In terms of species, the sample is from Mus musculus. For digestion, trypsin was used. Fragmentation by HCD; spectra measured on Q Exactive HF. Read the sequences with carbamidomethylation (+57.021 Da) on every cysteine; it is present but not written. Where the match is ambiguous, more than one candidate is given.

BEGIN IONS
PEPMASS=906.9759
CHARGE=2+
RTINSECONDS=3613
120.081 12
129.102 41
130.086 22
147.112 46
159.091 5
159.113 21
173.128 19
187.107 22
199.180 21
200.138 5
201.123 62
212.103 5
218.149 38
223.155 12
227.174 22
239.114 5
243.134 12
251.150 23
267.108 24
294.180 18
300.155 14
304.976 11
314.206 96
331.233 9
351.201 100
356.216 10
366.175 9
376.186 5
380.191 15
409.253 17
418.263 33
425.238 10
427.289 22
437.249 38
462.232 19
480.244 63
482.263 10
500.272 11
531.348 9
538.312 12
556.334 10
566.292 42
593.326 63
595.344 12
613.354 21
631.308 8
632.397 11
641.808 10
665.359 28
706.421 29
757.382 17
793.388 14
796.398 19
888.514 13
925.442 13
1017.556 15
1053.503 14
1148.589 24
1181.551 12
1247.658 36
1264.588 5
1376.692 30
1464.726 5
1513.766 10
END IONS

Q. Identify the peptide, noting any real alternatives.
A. SVLHEVMEQQTLSIAK
Match confidence: 0.99

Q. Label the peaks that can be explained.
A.
129.102 y1-H2O
130.086 y1-NH3
147.112 y1
159.113 a2
187.107 b2
200.138 y2-H2O
201.123 y2-NH3
218.149 y2
223.155 int. LH-CO
239.114 int. HE-CO
251.150 int. LH
267.108 int. HE
314.206 y3-NH3
331.233 y3
366.175 int. HEV
380.191 int. LHE
409.253 a4
418.263 y4
437.249 b4
500.272 y9-H2O^2
531.348 y5
566.292 b5
632.397 y6
641.808 b11^2
665.359 b6
757.382 y13^2
796.398 b7
888.514 y8
925.442 b8
1017.556 y9
1053.503 b9
1148.589 y10
1181.551 b10
1247.658 y11
1264.588 b11-H2O
1376.692 y12
1464.726 b13-H2O
1513.766 y13

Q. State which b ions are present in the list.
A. b2, b4, b5, b6, b7, b8, b9, b10 and b11.